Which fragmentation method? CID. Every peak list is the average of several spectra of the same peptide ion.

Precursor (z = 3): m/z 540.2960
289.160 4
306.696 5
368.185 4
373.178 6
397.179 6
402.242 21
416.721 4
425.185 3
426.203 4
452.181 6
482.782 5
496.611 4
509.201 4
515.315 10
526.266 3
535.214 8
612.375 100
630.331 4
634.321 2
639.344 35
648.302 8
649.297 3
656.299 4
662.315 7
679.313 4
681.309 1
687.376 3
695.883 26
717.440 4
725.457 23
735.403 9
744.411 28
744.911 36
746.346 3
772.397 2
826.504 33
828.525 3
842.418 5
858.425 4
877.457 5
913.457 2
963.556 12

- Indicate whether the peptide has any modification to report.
  None.

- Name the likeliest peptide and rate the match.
  MPIGEQHTLPILGGR
Confidence: firm
Lower-ranked matches: none

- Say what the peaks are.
  y3 289.160
y6++ 306.696
b7++ 397.179
y4 402.242
internal GEQH 452.181
y14+++ 496.611
y5 515.315
y6 612.375
y12-H2O++ 630.331
y12++ 639.344
b6 656.299
internal PIGEQH 662.315
y13-NH3++ 687.376
y13++ 695.883
y7 725.457
y14-H2O++ 735.403
y14++ 744.411
y14++ M+1 744.911
y8 826.504
y9 963.556